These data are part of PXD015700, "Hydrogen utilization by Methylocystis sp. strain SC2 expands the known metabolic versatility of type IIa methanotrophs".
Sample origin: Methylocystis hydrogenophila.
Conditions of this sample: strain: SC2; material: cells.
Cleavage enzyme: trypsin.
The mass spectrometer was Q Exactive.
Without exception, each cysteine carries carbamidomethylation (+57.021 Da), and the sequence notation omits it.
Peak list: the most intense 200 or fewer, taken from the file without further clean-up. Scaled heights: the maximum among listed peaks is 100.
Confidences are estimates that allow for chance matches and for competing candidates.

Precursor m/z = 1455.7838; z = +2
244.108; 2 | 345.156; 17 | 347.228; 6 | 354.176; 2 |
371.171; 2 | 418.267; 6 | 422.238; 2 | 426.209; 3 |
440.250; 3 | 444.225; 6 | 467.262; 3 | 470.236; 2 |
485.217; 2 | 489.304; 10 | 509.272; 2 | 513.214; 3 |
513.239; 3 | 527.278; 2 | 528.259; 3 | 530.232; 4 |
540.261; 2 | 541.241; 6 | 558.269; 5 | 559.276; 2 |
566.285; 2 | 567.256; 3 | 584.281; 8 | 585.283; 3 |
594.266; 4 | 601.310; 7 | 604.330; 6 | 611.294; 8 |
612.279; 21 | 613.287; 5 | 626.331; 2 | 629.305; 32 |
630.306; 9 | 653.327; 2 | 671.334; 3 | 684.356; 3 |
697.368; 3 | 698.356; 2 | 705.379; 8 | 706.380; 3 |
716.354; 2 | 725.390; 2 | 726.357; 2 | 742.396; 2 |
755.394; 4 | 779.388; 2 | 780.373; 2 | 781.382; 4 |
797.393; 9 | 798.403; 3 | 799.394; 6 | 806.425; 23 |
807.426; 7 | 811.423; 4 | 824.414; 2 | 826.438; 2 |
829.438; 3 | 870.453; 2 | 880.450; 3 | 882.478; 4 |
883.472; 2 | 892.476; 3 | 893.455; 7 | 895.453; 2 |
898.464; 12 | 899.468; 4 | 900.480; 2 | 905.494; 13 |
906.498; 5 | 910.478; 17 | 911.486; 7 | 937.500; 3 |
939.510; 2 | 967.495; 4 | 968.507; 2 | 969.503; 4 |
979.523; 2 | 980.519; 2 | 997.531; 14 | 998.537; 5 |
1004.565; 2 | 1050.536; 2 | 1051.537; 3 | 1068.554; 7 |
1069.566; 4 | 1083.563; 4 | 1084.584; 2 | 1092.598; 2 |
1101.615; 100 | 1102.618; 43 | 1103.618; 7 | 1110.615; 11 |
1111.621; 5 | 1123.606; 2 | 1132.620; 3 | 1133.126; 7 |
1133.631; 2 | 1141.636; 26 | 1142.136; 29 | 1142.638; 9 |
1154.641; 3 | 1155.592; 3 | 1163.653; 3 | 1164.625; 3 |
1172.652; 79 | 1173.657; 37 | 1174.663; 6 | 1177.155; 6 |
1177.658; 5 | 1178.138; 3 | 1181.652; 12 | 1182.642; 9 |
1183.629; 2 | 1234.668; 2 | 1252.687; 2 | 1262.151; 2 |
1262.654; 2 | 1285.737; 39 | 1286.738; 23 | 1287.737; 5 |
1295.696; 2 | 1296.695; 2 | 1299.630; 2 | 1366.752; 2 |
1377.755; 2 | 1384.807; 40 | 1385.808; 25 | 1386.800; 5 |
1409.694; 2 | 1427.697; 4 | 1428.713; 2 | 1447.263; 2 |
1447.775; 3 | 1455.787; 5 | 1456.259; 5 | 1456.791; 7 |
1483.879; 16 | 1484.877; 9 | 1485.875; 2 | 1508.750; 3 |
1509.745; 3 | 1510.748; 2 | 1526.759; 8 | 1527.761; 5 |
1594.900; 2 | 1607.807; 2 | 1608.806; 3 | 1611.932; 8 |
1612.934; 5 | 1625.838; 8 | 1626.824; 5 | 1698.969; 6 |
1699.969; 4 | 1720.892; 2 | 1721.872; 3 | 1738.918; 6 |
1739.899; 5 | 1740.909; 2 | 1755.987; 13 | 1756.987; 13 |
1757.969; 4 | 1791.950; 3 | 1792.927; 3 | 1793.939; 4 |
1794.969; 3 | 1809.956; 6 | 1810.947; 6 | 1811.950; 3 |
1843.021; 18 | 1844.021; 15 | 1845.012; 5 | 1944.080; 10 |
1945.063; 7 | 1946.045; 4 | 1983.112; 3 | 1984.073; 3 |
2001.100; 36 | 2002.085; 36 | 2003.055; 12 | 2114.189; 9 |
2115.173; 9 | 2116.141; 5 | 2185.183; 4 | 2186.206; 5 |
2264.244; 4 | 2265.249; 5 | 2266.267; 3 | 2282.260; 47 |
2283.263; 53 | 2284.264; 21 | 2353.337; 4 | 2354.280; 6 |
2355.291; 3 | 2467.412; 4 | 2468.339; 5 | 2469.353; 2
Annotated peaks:
1101.62: y(11)
1172.65: y(12)
2283.26: y(24) isotope
2282.26: y(24)
1102.62: y(11) isotope
1384.81: y(14)
1285.74: y(13)
1173.66: y(12) isotope
2001.10: y(21)
629.31: b(6)
1142.14: y(24)++ isotope
1141.64: y(24)++
1385.81: y(14) isotope
806.43: y(8)
1286.74: y(13) isotope
2284.26: y(24) 2nd isotope
612.28: b(6)-NH3
1843.02: y(19)
910.48: b(9)
345.16: b(3)
1483.88: y(15)
1844.02: y(19) isotope
1755.99: y(18)
905.49: y(9)
1756.99: y(18) isotope
1944.08: y(20)
489.30: y(5)
1484.88: y(15) isotope
2114.19: y(22)
797.39: b(8)
1142.64: y(24)++ 2nd isotope
630.31: b(6) isotope
1611.93: y(16)
1625.84: b(17)
1526.76: b(16)
611.29: b(6)-H2O
705.38: y(7)
1068.55: b(11)
1133.13: y(24)-NH3++
911.49: b(9) isotope
601.31: a(6)
893.46: b(9)-NH3
807.43: y(8) isotope
1103.62: y(11) 2nd isotope
604.33: y(6)
1698.97: y(17)
541.24: b(5)-NH3
418.27: y(4)
1738.92: b(18)
1174.66: y(12) 2nd isotope
347.23: y(3)
444.23: b(4)
1809.96: b(19)
1810.95: b(19) isotope
1177.16: y(25)++
613.29: b(6)-NH3 isotope
1845.01: y(19) 2nd isotope
558.27: b(5)
1612.93: y(16) isotope
1177.66: y(25)++ isotope
906.50: y(9) isotope
1287.74: y(13) 2nd isotope
1527.76: b(16) isotope
1386.80: y(14) 2nd isotope
1455.79: p++
2265.25: y(24)-H2O isotope
1699.97: y(17) isotope
2264.24: y(24)-H2O
967.50: b(10)
1069.57: b(11) isotope
1793.94: b(19)-NH3 isotope
1427.70: b(15)
1155.59: b(12)
1608.81: b(17)-NH3
1132.62: y(24)-H2O++
892.48: b(9)-H2O
798.40: b(8) isotope
1509.75: b(16)-NH3
1447.78: p-NH3++ isotope
1721.87: b(18)-NH3
1984.07: y(21)-NH3
440.25: int(PALGT)
1051.54: b(11)-H2O isotope
426.21: b(4)-H2O
706.38: y(7) isotope
2266.27: y(24)-H2O 2nd isotope
1508.75: b(16)-H2O
1792.93: b(19)-NH3
1811.95: b(19) 2nd isotope
1154.64: y(12)-H2O
1791.95: b(19)-H2O
780.37: b(8)-NH3
1594.90: y(16)-NH3
1004.57: y(10)
1720.89: b(18)-H2O
1050.54: b(11)-H2O
354.18: int(NAPA)
1447.26: p-NH3++
244.11: int(GW)
1510.75: b(16)-NH3 isotope
1133.63: y(24)-NH3++ isotope
1485.88: y(15) 2nd isotope
939.51: a(10)
1607.81: b(17)-H2O
779.39: b(8)-H2O
1084.58: y(11)-NH3
559.28: b(5) isotope
726.36: b(7)
540.26: b(5)-H2O
1299.63: b(14)
1409.69: b(15)-H2O
968.51: b(10) isotope
1428.71: b(15) isotope
Plausible peptides:
#1 TGWVNAPALGTSGSQVVIAPVVTTDAASLK | weak, 50%
#2 TGWVNAPALGTSGSQVIVAPVVTTDAASLK | very weak, 25%